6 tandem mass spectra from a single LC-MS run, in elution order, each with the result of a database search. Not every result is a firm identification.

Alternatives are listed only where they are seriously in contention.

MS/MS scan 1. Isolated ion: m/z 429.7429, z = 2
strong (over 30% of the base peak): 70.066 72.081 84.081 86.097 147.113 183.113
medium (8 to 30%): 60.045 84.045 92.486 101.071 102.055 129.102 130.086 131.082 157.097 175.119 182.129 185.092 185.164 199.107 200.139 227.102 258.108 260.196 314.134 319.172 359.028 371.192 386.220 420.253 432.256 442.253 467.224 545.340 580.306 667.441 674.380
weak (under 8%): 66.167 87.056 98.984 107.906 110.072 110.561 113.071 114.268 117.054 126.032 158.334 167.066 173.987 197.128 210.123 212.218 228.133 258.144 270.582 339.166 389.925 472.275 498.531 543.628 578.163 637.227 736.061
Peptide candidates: not identified

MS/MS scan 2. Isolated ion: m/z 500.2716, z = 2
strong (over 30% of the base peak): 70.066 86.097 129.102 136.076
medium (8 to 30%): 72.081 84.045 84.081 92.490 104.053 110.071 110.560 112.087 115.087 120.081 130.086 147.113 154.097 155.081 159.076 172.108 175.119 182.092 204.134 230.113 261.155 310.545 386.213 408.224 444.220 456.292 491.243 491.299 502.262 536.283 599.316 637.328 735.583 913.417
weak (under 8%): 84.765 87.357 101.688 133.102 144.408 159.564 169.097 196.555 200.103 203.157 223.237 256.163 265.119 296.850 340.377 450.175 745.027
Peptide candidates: unidentified

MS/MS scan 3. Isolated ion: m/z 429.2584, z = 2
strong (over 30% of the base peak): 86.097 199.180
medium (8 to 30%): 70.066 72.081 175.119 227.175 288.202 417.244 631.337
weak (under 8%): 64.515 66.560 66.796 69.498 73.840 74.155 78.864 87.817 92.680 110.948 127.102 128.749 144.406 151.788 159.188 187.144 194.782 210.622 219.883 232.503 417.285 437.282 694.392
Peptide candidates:
1. IIVDELR | 0.40
2. ILVDELR | 0.10
The I/L forms fit the peaks equally well.
Assignments for the first candidate: y1 +R at 175.119, y2 +L at 288.202, y3 +E at 417.244, y5 +VD at 631.337, b2 +II at 227.175, a2 at 199.180, V immonium at 72.081, L/I immonium at 86.097

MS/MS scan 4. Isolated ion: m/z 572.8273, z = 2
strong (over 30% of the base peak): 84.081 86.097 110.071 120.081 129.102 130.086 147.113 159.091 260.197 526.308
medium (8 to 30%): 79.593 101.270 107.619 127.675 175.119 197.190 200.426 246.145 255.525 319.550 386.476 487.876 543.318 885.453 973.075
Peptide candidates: no peptide assigned

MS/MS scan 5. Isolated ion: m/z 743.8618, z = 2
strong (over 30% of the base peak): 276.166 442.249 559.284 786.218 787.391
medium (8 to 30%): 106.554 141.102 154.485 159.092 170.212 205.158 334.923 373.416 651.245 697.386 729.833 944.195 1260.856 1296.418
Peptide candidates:
1. LWDDGIIDPADTR | 0.85
Calculated mass: 1485.7100 Da
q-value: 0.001
Source protein: Methylcrotonoyl-CoA carboxylase beta chain, mitochondrial (MCCC2, A0A671XJV2)
Residues: 527-539
Order not fixed by the main ion series: L1-I6, I7-D8, P9-D11, T12-R13
Assignments: y2 +TR at 276.166, y5 +PAD at 559.284, y7 +ID at 787.391, W immonium at 159.092

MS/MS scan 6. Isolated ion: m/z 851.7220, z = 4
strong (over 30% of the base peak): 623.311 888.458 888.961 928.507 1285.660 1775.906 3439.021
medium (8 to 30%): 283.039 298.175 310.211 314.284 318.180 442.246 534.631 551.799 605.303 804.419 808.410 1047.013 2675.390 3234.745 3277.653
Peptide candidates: no reliable match

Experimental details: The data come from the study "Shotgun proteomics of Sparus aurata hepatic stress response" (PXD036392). The sample was sourced from Sparus aurata. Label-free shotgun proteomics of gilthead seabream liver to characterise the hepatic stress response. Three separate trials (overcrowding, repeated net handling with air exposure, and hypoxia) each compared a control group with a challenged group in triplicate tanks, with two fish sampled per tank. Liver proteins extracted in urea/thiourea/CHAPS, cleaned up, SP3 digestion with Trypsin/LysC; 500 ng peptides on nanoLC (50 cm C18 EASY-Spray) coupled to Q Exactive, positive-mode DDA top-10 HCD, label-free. Recorded for this sample: material: liver; trial: net handling; time: 45 days. Proteins were digested with trypsin. The measurements were made on Q Exactive.